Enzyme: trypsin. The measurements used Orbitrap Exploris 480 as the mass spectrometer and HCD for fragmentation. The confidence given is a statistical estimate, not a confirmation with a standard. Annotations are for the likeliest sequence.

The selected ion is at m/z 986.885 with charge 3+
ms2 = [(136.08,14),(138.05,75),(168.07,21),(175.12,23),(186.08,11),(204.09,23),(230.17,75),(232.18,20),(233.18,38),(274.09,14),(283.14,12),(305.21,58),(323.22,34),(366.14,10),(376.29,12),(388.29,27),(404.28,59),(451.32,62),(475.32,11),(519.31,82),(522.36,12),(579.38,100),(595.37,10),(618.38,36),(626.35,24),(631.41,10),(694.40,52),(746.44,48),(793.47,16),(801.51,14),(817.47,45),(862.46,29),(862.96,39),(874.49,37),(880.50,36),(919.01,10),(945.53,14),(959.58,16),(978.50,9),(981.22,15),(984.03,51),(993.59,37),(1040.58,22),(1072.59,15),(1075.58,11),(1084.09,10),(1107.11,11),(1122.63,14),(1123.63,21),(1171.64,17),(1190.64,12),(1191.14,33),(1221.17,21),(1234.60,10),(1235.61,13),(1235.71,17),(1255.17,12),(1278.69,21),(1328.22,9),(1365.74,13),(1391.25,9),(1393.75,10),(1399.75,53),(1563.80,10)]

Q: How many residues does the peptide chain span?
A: Residues: 20.

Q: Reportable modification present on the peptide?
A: Yes. The peptide carries the following: a TMTpro tag on the N-terminus, carbamidomethylation on C8, a TMTpro tag on K11 and a TMTpro tag on K20.

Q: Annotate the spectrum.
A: y1 = 451.32, y2 = 522.36, y3 = 579.38, y4 = 694.40, y5 = 793.47, y6 = 880.50, y7 = 993.59, y8 = 1122.63, y9 = 1235.71, y16^2 = 1107.11, b1 = 404.28, b2 = 519.31, b3 = 618.38, b4 = 746.44, b5 = 817.47, b6 = 874.49, b7 = 945.53, b9 = 1234.60, b11^2 = 862.46, b12^2 = 919.01, b17^2 = 1190.64, a1 = 376.29, precursor-NH3^3 = 981.22, intact tag = 305.21, b11^2 M+1 = 862.96, b17^2 M+1 = 1191.14, b9 M+1 = 1235.61

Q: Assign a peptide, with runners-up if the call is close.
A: [TMTpro]-VDVQAGAC[Carbamidomethyl]EGK[TMTpro]LELSVDGAK[TMTpro] - 0.99

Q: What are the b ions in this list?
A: b1, b2, b3, b4, b5, b6, b7, b9, b11, b12 and b17.

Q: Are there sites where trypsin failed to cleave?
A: 1; cleavage was missed after K11.

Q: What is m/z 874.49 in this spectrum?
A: At m/z 874.49 the ion is b6, which denotes the first 6 residues (VDVQAG), charge 1+.

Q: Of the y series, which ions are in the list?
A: y1, y2, y3, y4, y5, y6, y7, y8, y9 and y16.